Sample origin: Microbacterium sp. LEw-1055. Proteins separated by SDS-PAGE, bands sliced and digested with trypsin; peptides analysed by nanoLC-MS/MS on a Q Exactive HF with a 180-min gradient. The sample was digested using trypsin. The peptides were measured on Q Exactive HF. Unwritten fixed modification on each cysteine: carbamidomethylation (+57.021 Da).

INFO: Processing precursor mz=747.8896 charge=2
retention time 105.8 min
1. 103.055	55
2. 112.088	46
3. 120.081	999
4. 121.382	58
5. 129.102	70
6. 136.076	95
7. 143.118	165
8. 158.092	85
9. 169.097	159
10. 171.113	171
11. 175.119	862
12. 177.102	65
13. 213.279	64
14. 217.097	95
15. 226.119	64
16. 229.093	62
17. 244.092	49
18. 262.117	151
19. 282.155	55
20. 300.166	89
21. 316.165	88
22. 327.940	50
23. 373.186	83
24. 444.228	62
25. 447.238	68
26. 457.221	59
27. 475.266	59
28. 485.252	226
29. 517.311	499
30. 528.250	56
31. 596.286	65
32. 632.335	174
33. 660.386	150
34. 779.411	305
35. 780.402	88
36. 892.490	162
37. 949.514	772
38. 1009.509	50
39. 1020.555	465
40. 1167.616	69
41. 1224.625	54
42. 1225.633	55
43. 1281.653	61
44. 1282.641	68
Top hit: GGVGGFAGLFDASALR, probability 99%
Calculated mass: 1493.7627 Da
Error: +1.3 ppm
Explained intensity: 73%
Cleavages seen: 10 of 15
Neutral mass: 1493.765 Da
Peaks accounted for:
112.088 → Imm-R-NH3
120.081 → Imm-F
143.118 → int. GL-CO
158.092 → y1-NH3
171.113 → int. GL
175.119 → y1
262.117 → int. GGF
457.221 → b6-H2O
475.266 → y9++
517.311 → y5
528.250 → b7-H2O
632.335 → y6
779.411 → y7
892.490 → y8
949.514 → y9
1020.555 → y10
1167.616 → y11
1224.625 → y12
1225.633 → y12 isotope
1281.653 → y13